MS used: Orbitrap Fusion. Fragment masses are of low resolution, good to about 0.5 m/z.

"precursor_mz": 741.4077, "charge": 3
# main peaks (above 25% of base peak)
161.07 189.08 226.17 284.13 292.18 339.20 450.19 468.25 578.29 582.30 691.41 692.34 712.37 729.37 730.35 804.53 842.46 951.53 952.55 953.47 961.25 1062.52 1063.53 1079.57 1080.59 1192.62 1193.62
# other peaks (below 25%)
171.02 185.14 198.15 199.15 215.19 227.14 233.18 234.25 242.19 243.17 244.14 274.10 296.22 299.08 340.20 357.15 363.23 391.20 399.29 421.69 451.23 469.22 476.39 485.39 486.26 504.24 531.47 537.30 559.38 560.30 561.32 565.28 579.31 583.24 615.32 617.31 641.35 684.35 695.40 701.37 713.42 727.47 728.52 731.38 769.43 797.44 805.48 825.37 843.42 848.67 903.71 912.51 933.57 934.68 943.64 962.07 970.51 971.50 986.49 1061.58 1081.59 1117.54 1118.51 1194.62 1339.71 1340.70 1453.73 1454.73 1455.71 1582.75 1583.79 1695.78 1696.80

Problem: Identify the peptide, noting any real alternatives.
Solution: TSIPQLENFIQFLLQSAHK[Label:13C(6)15N(2)], 0.99

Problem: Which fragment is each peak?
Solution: 691.41 -> y6 | 951.53 -> y8 | 1079.57 -> y9 | 961.25 -> y16++ | 804.53 -> y7 | 450.19 -> y4 | 189.08 -> b2 | 1080.59 -> y9 M+1 | 284.13 -> b3-H2O | 1192.62 -> y10 | 578.29 -> y5 | 292.18 -> y2 | 692.34 -> y6 M+1 | 1193.62 -> y10 M+1 | 161.07 -> a2 | 171.02 -> b2-H2O | 805.48 -> y7 M+1 | 1696.80 -> y14 M+1 | 274.10 -> a3 or y2-H2O | 1339.71 -> y11 | 1453.73 -> y12 | 1695.78 -> y14 | 641.35 -> y16+++ | 1340.70 -> y11 M+1 | 848.67 -> y14++ | 363.23 -> y3 | 1583.79 -> y13 M+1 | 1454.73 -> y12 M+1 | 1582.75 -> y13 | 579.31 -> y5 M+1 | 531.47 -> y9-H2O++ | 399.29 -> b4 | 933.57 -> y8-H2O | 912.51 -> y15++ | 451.23 -> y4 M+1 | 727.47 -> y12++ | 769.43 -> b7 | 476.39 -> y8++